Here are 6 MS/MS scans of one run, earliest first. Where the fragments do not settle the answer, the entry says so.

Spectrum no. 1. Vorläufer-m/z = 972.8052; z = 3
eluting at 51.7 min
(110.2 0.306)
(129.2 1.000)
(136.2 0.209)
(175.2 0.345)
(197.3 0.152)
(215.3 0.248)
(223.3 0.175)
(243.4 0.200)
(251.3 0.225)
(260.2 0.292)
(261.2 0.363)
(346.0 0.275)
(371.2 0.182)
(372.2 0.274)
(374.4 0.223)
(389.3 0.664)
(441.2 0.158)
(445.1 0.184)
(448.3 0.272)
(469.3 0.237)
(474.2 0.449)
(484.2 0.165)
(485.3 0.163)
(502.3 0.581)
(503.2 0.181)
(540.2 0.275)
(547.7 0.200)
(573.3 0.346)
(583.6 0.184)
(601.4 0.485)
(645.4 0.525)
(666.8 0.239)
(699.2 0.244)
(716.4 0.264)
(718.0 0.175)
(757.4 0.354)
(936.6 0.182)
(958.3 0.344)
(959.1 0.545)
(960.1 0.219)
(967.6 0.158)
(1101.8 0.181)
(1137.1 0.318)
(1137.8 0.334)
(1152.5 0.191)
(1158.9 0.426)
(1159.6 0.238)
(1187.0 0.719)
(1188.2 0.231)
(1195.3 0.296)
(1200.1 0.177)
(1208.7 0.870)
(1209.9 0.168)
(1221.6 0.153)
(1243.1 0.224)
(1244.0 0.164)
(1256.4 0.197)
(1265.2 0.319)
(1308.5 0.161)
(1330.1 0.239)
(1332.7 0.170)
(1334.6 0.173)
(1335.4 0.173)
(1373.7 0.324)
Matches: {"KMEIVDDDVPSFHAHGYQEK(carb)VSSVR": "75%"}
What each peak is:
389.3: b3
502.3: b4
601.4: b5
1158.9: y20^2
757.4: b13^2
175.2: y1
110.2: H immonium
260.2: b2
372.2: b3-NH3
448.3: y4
716.4: b6
136.2: Y immonium
936.6: y16^2
371.2: b3-H2O
503.2: b4 M+1
1332.7: y11

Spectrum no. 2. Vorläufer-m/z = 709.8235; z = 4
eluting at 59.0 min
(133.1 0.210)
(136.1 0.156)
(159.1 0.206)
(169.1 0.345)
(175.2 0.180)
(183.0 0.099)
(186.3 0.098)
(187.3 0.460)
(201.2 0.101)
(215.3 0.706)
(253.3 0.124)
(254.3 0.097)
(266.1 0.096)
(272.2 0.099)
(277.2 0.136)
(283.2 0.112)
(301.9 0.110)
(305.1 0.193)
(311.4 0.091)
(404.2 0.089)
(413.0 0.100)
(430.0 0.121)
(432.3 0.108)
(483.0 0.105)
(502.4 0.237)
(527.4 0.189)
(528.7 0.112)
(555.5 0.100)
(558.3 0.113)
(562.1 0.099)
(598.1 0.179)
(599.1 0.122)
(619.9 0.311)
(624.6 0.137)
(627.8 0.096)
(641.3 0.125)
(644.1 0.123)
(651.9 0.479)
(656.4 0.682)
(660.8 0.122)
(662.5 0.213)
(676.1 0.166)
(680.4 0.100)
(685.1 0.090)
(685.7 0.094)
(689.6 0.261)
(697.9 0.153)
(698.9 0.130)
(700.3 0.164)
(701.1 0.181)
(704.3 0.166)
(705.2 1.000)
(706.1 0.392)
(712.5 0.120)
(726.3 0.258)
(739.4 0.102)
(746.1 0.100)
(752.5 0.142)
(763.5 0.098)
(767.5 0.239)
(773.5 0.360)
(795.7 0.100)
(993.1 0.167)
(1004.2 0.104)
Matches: {"VDSGC(cam)WM(ox)LYERPN(deam)YQGHQYFLR": "45%", "VDSGC(cam)WM(ox)LYERPNYQ(deam)GHQYFLR": "40%"}
What each peak is (top candidate):
705.2: b6
215.3: b2
706.1: b6 M+1
773.5: y17^3
726.3: y5
159.1: W immonium
175.2: y1
598.1: y4
993.1: y15^2
136.1: Y immonium
712.5: y11^2
432.3: y6^2

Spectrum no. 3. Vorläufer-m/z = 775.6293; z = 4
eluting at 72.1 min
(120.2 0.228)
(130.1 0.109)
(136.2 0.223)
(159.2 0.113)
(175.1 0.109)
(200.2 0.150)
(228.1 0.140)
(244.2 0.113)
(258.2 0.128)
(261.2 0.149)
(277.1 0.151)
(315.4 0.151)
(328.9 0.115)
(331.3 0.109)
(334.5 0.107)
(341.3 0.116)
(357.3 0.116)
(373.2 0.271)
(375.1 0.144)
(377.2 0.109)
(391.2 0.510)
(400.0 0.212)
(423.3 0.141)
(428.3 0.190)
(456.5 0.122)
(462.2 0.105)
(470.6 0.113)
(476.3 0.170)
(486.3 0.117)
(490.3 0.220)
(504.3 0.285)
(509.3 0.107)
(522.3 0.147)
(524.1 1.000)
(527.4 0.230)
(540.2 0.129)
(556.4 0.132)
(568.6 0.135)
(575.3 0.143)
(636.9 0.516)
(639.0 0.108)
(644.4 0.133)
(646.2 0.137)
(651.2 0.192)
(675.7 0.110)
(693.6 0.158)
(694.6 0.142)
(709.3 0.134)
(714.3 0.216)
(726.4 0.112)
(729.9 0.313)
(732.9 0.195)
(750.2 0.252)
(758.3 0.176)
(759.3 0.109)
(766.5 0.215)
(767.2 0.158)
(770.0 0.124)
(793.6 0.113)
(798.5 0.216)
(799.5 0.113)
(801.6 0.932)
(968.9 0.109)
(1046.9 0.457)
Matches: {"AGSVLVQAGPWVGYEQANC(cam)KGEQ(deam)FVFEK": "65%", "AGSVLVQAGPWVGYEQAN(deam)C(cam)KGEQFVFEK": "5%", "AGSVLVQAGPWVGYEQ(deam)ANC(cam)KGEQFVFEK": "5%"}
What each peak is (top candidate):
636.9: y10^2
527.4: b6
120.2: F immonium
136.2: Y immonium
798.5: y6
766.5: b9-NH3
400.0: y6^2
428.3: b5
758.3: b15^2
693.6: b14^2
315.4: b4
522.3: y4
423.3: y3
258.2: y2-H2O
159.2: W immonium
793.6: y13^2
799.5: y6 M+1
726.4: b8
509.3: b6-H2O

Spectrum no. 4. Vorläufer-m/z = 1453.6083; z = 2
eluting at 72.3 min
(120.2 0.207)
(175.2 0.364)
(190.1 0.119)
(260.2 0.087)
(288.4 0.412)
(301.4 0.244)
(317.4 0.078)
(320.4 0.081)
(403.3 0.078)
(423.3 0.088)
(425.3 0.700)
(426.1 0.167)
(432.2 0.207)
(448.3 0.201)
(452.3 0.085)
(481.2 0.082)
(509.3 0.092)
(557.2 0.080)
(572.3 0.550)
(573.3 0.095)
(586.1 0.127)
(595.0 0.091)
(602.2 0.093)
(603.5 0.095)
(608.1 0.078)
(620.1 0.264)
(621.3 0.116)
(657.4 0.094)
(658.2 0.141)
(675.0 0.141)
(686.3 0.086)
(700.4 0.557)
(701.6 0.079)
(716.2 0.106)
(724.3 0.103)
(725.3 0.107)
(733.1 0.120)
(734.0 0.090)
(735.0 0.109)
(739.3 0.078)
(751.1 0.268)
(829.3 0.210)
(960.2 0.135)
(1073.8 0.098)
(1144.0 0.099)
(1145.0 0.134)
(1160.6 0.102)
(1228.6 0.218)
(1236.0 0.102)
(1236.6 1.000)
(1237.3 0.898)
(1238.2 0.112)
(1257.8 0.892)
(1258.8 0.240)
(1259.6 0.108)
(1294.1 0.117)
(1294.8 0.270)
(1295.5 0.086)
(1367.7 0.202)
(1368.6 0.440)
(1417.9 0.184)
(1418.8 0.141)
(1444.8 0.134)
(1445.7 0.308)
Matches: {"GDFN(deam)GQMYETTEDC(cam)PSIMEQFHLR": "95%"}
What each peak is:
1236.6: y20^2
1257.8: y10
425.3: y3
700.4: y5
572.3: y4
288.4: y2
175.2: y1
751.1: b7
620.1: b6
1258.8: y10 M+1
1228.6: b11-NH3
829.3: y6
120.2: F immonium
1367.7: y22^2
1417.9: y11
426.1: y3 M+1
1418.8: y11 M+1
1444.8: p-H2O^2
733.1: b7-H2O
1294.1: y21^2
621.3: b6 M+1
1160.6: y9
1144.0: y18^2
1073.8: y8
573.3: y4 M+1
602.2: b6-H2O
320.4: b3

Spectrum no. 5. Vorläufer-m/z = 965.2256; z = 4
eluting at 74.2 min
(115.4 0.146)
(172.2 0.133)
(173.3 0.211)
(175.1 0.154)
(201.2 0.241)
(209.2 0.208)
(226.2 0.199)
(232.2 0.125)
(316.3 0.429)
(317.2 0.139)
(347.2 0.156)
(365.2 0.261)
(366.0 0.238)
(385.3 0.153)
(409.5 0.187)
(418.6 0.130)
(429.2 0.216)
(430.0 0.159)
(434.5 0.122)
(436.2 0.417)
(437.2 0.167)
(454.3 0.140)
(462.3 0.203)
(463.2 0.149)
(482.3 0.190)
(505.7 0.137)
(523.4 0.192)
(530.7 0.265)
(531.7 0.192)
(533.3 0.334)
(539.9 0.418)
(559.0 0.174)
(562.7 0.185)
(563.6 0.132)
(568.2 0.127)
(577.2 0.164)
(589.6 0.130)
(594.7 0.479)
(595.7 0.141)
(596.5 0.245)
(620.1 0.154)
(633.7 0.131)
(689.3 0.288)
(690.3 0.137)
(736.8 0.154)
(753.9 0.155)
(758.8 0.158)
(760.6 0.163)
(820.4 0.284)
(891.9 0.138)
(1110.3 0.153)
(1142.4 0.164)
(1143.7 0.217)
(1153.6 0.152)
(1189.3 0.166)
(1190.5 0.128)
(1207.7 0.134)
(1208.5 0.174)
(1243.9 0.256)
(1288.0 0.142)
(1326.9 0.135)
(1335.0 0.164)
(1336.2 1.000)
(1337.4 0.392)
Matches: {"VQHAPPEM(ox)GPQPSAEASWQFFMSDKPLNLSVSLSK via the M+1 peak": "65%", "VQHAPPEM(ox)GPQPSAEASWQFFMSDKPLN(deam)LSVSLSK": "5%"}
What each peak is (top candidate):
1336.2: b24^2
594.7: b11^2
436.2: b4
533.3: y5 or b5
530.7: b10^2
365.2: b3
482.3: b9^2
437.2: b4 M+1
347.2: y3
620.1: y6
1207.7: y21^2
434.5: y4

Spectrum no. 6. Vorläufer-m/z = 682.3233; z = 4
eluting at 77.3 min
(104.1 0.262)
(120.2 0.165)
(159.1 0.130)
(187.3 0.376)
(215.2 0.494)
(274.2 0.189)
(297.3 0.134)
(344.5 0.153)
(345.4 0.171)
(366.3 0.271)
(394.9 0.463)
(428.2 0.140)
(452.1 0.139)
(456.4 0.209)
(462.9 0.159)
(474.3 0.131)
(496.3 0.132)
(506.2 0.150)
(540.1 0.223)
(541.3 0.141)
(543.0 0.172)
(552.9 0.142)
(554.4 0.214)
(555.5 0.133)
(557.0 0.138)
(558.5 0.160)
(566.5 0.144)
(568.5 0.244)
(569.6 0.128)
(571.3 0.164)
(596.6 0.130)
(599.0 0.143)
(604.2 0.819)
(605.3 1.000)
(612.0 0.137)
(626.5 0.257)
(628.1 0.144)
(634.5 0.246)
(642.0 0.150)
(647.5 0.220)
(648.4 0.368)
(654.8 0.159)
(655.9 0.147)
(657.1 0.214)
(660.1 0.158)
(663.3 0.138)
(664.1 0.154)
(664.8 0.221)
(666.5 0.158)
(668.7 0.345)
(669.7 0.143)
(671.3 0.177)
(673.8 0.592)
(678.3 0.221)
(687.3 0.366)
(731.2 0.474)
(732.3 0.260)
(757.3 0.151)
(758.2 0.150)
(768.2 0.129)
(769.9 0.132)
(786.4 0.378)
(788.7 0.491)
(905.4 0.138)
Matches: {"ITGTNAEVMPAQWEFQIGPC(cam)EGIR with a sodium ion in place of a proton (+21.982 Da) (unlocalised)": "90%"}
What each peak is:
215.2: b2
731.2: y6
394.9: y7^2
786.4: b8
187.3: a2 or b4^2
687.3: b7
104.1: M immonium
732.3: y6 M+1
345.4: y3
120.2: F immonium
757.3: y12^2
905.4: y15^2
474.3: y4
159.1: W immonium

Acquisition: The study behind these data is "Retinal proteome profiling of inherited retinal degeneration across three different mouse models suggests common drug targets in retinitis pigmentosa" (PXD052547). Origin (species): Mus musculus. The study profiles the retinal proteome of three inherited retinal degeneration mouse models (rd10, RhoP23H/WT and Rpe65 knockout) against age- and sex-matched wild-type mice to find shared disease pathways and drug targets in retinitis pigmentosa. Cohorts were raised at two institutions and measured in three facilities with data-dependent or data-independent acquisition. The runs here are P23H heterozygous retinas from one data-dependent acquisition cohort. Recorded for this sample: material: retina; genotype: RhoP23H/WT heterozygous; health: retinitis pigmentosa model (autosomal dominant). Digestion enzyme: trypsin. Tandem mass spectra were obtained on Orbitrap Fusion Lumos by means of HCD fragmentation. MS2 resolution: low (0.5 m/z tolerance).